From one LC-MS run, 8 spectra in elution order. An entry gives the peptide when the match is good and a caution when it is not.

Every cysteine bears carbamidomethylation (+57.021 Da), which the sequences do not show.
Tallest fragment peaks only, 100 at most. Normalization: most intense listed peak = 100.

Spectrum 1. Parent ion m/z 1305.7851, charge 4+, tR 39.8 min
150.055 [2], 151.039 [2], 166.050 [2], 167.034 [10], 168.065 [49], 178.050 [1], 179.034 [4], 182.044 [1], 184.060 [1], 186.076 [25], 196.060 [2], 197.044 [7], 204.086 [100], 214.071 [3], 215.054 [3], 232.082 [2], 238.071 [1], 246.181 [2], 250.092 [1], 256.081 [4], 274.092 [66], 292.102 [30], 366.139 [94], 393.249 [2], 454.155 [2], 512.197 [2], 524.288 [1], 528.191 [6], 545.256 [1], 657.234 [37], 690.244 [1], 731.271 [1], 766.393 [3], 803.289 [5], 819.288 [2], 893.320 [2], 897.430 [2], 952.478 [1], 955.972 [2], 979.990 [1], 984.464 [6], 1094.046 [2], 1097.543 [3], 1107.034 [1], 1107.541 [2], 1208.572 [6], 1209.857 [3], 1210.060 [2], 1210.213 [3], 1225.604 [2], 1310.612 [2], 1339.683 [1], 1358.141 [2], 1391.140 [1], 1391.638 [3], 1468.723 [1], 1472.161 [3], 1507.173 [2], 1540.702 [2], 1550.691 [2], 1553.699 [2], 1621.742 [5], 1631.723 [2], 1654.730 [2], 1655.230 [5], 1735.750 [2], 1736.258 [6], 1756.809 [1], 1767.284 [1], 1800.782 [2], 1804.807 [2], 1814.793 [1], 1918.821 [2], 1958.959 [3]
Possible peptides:
1) TLN[+3007.0580]QSSDELQLSMGNAMFVK: good, 90%
Precursor error: +0.6 ppm
Residues the ladder does not order: T1-Q4, S5-L9, G14-A16, V19-K20
Peaks accounted for: 168.065 = HexNAc-2H2O; 186.076 = HexNAc-H2O; 204.086 = HexNAc; 246.181 = y2; 274.092 = NeuAc-H2O; 292.102 = NeuAc; 366.139 = HexHexNAc; 393.249 = y3; 512.197 = HexHexNAcFuc; 524.288 = y4; 528.191 = Hex2HexNAc; 657.234 = HexHexNAcNeuAc; 766.393 = y7; 897.430 = y8; 984.464 = y9; 1097.543 = y10; 1107.034 = Y0++; 1107.541 = Y0++ 13C; 1208.572 = y11-NH3; 1225.604 = y11; 1391.140 = Y3++; 1391.638 = Y3++ 13C; 1472.161 = Y4++; 1756.809 = y16

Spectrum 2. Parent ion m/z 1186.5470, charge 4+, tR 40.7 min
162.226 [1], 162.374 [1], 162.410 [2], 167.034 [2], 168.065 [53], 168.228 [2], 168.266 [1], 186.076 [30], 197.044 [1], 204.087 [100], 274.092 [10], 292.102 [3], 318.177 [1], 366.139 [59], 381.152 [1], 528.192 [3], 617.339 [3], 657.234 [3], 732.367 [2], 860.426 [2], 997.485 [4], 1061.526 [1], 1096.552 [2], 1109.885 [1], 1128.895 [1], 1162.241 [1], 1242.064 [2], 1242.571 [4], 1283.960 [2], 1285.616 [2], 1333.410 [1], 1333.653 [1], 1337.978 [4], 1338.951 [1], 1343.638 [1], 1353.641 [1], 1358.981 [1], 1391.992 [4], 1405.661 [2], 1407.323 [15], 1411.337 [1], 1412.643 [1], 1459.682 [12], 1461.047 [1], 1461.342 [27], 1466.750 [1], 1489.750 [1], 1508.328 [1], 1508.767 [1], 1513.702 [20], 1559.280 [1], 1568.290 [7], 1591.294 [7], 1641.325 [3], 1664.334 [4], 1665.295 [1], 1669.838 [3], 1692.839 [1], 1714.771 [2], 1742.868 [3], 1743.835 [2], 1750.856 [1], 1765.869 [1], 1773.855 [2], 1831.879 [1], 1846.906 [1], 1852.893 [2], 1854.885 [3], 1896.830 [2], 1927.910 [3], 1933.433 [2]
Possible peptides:
1) EEQFNSTFRVVSVLTVVHQDWLNGK carrying about 1810 Da of N-glycan of unsettled composition, taking the precursor as the M+1 isotope peak: good, 90%
Peaks accounted for: 168.065 = HexNAc-2H2O; 186.076 = HexNAc-H2O; 204.087 = HexNAc; 318.177 = y3; 366.139 = HexHexNAc; 381.152 = internal-HQD; 528.192 = Hex2HexNAc; 617.339 = y5; 732.367 = y6; 860.426 = y7; 997.485 = y8; 1096.552 = y9; 1162.241 = Y2+Fuc+++; 1466.750 = Y0++; 1568.290 = Y1++; 1641.325 = Y1+Fuc++; 1669.838 = Y2++; 1742.868 = Y2+Fuc++; 1750.856 = Y3++; 1831.879 = Y4++

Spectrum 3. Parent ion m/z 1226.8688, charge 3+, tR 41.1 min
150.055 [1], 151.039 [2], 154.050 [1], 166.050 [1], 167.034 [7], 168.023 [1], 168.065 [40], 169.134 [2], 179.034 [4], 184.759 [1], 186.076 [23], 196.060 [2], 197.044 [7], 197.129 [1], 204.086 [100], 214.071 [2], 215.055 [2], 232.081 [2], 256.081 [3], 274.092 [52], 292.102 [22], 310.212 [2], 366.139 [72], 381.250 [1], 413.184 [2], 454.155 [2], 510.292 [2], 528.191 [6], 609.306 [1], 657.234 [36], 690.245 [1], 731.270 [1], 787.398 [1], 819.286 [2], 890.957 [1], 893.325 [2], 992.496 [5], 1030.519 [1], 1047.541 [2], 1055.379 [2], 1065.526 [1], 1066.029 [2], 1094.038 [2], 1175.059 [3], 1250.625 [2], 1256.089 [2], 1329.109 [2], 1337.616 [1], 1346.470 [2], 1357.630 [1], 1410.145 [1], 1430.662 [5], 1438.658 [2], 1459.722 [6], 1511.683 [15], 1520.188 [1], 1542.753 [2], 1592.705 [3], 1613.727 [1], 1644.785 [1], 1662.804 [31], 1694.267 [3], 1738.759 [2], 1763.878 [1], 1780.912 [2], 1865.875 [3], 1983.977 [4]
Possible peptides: unassigned

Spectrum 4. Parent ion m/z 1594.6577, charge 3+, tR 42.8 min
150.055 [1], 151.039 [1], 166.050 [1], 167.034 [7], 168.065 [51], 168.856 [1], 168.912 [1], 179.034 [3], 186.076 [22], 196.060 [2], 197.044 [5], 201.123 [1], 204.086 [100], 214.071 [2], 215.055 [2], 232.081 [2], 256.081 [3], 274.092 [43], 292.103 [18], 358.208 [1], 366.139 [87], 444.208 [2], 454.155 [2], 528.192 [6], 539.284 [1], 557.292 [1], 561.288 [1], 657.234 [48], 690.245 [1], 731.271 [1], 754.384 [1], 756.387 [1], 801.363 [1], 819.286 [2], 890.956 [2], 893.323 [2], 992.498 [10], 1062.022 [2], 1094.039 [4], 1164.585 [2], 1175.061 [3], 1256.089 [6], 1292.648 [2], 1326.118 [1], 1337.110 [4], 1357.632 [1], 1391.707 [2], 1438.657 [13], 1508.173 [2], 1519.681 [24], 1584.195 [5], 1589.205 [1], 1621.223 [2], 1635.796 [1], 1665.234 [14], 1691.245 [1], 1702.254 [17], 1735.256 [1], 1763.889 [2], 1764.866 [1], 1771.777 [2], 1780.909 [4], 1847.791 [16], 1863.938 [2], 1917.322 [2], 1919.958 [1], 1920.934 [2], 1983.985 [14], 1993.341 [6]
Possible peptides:
1) SVQEIQATFFYFTPN[+2861.0001]K via the M+1 peak: good, 90%
Residues the ladder does not order: S1-E4, Q6-A7, T8-T13, P14-K16
Peaks accounted for: 168.065 = HexNAc-2H2O; 186.076 = HexNAc-H2O; 204.086 = HexNAc; 274.092 = NeuAc-H2O; 292.103 = NeuAc; 358.208 = y3; 366.139 = HexHexNAc; 444.208 = b4; 528.192 = Hex2HexNAc; 539.284 = b5-H2O; 557.292 = b5; 657.234 = HexHexNAcNeuAc; 756.387 = b7; 1062.022 = Y1++; 1919.958 = Y0

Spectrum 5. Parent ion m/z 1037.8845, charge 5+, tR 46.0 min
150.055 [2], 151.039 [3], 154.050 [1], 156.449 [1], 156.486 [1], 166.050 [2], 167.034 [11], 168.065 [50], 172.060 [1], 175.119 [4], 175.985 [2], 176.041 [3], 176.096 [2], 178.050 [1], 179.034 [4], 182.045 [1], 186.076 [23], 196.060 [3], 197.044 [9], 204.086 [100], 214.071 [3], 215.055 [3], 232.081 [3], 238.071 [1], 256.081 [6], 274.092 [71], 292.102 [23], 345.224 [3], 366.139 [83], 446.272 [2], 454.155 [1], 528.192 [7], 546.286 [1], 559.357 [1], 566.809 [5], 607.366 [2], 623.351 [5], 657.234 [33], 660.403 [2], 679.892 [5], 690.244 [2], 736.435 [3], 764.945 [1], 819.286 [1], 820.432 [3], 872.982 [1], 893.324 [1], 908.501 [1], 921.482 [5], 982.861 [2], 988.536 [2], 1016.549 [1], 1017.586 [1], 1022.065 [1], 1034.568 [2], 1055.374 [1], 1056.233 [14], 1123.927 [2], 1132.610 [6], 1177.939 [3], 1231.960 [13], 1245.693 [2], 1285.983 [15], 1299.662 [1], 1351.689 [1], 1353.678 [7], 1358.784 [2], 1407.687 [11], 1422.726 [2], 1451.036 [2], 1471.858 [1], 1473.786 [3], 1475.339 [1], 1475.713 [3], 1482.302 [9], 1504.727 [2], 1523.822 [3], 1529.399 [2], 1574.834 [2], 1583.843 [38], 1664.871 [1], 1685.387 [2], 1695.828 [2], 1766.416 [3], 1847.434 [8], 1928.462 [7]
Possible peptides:
1) LSLHRPALEDLLLGSEANLTCTLTGLR with an N-glycan of about 2222 Da, composition not settled: good, 90%
Peaks accounted for: 168.065 = HexNAc-2H2O; 175.119 = y1; 186.076 = HexNAc-H2O; 204.086 = HexNAc; 274.092 = NeuAc-H2O; 292.102 = NeuAc; 345.224 = y3; 366.139 = HexHexNAc; 446.272 = y4; 528.192 = Hex2HexNAc; 559.357 = y5; 566.809 = b10++; 607.366 = b5; 623.351 = b11++; 657.234 = HexHexNAcNeuAc; 660.403 = y6; 679.892 = b12++; 736.435 = b13++; 764.945 = b14++; 820.432 = y7; 872.982 = b16++; 908.501 = b17++; 921.482 = y8; 988.536 = Y0+++; 1016.549 = y9-H2O; 1017.586 = b9; 1022.065 = b19++; 1034.568 = y9; 1056.233 = Y1+++; 1123.927 = Y2+++; 1132.610 = b10; 1177.939 = Y3+++; 1231.960 = Y4+++; 1245.693 = b11; 1285.983 = Y5+++; 1358.784 = b12; 1471.858 = b13; 1475.713 = y14-NH3; 1482.302 = Y0++; 1583.843 = Y1++; 1685.387 = Y2++; 1766.416 = Y3++; 1847.434 = Y4++; 1928.462 = Y5++

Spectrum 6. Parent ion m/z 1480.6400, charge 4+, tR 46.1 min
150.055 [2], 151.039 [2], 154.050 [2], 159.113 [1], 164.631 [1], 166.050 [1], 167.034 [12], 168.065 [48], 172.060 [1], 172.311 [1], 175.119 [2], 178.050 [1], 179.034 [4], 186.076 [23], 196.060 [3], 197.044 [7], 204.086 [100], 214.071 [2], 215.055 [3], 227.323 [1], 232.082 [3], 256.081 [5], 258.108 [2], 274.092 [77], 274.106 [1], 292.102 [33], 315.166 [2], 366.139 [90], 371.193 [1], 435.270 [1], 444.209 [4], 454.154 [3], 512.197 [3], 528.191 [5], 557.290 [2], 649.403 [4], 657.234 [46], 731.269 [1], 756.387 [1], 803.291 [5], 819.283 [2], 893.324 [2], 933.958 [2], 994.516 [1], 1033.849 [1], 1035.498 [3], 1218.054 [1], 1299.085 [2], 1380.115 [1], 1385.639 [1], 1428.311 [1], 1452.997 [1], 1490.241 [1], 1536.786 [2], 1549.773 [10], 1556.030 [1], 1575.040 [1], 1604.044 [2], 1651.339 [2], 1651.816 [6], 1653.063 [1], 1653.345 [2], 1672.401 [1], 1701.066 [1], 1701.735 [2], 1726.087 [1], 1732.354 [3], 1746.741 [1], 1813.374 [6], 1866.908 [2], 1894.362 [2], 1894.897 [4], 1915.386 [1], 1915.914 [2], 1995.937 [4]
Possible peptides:
1) SVQEIQATFFYFTPNKTEDTIFLR, glycosylated (about 3024 Da of glycan, composition uncertain): good, 90%
Peaks accounted for: 159.113 = a2; 168.065 = HexNAc-2H2O; 175.119 = y1; 186.076 = HexNAc-H2O; 204.086 = HexNAc; 258.108 = internal-QE; 274.092 = NeuAc-H2O; 292.102 = NeuAc; 315.166 = b3; 366.139 = HexHexNAc; 371.193 = internal-QEI; 435.270 = y3; 444.209 = b4; 512.197 = HexHexNAcFuc; 528.191 = Hex2HexNAc; 557.290 = b5; 649.403 = y5; 657.234 = HexHexNAcNeuAc; 756.387 = b7; 994.516 = y8; 1549.773 = Y1++; 1813.374 = Y4++

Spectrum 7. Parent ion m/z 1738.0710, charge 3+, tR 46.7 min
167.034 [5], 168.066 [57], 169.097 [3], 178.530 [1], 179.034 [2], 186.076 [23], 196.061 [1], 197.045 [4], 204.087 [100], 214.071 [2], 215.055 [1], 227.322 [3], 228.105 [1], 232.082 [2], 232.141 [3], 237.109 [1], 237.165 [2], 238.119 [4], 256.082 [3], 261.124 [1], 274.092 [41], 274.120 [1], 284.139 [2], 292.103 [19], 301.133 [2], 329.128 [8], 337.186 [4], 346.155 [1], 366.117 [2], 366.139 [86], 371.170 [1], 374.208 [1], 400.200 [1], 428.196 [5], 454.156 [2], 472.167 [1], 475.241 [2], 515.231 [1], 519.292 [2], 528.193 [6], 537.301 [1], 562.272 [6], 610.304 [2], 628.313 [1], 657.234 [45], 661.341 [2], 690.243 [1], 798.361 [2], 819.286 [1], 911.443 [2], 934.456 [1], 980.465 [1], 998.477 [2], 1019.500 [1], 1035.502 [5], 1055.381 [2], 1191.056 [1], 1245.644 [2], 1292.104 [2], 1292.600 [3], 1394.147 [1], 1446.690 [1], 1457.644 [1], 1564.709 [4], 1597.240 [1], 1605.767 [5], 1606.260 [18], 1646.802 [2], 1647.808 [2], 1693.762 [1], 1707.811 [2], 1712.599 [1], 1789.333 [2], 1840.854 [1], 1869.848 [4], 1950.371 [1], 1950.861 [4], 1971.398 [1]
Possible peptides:
1) SIPACVPWSPYLFQPN[+2204.7724]DTCIVSGWGR: good, 90%
Precursor error: +0.6 ppm
Residues the ladder does not order: S1-V6, P7-W8, P10-Q14, P15-D17, C19-I20, G23-W24, G25-R26
Peaks accounted for: 168.066 = HexNAc-2H2O; 169.097 = internal-PA; 186.076 = HexNAc-H2O; 204.087 = HexNAc; 232.141 = y2; 261.124 = internal-PY; 274.092 = NeuAc-H2O; 274.120 = internal-WS; 284.139 = internal-PW; 292.103 = NeuAc; 329.128 = internal-PAC; 366.139 = HexHexNAc; 371.170 = internal-PWS; 374.208 = internal-PYL; 428.196 = internal-PACV; 475.241 = y4; 528.193 = Hex2HexNAc; 562.272 = y5; 610.304 = b6-H2O; 628.313 = b6; 657.234 = HexHexNAcNeuAc; 661.341 = y6; 911.443 = b8; 934.456 = y8; 980.465 = b9-H2O; 998.477 = b9; 1035.502 = y9; 1605.767 = Y1++; 1606.260 = Y1++ 13C; 1646.802 = b14; 1647.808 = b14 13C; 1950.371 = Y5++; 1950.861 = Y5++ 13C

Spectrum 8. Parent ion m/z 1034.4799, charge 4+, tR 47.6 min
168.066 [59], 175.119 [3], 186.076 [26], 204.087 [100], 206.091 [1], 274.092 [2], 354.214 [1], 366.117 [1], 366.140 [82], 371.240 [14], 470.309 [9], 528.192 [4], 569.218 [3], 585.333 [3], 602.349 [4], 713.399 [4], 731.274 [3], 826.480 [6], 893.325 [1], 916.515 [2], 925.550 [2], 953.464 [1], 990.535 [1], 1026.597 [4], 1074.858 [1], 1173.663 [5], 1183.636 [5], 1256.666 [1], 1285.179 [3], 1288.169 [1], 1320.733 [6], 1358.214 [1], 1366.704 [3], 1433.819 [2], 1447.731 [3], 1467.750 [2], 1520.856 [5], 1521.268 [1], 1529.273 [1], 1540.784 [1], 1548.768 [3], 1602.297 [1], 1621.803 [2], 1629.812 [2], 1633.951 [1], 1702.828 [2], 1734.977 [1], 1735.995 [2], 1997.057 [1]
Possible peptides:
1) VSN[+1971.7189]QTLSLFFTVLQDVPVR: good, 90%
Precursor error: -0.5 ppm
Residues the ladder does not order: V1-Q4, P17-V18
Peaks accounted for: 168.066 = HexNAc-2H2O; 175.119 = y1; 186.076 = HexNAc-H2O; 204.087 = HexNAc; 354.214 = y3-NH3; 366.140 = HexHexNAc; 371.240 = y3; 470.309 = y4; 528.192 = Hex2HexNAc; 585.333 = y5; 713.399 = y6; 826.480 = y7; 925.550 = y8; 990.535 = b9; 1026.597 = y9; 1173.663 = y10; 1183.636 = Y1++; 1256.666 = Y1+Fuc++; 1285.179 = Y2++; 1320.733 = y11; 1358.214 = Y2+Fuc++; 1433.819 = y12; 1520.856 = y13; 1633.951 = y14; 1734.977 = y15; 1735.995 = y15 13C

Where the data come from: Experimental condition: material: plasma. Digestion enzyme: trypsin. Fragmented using HCD.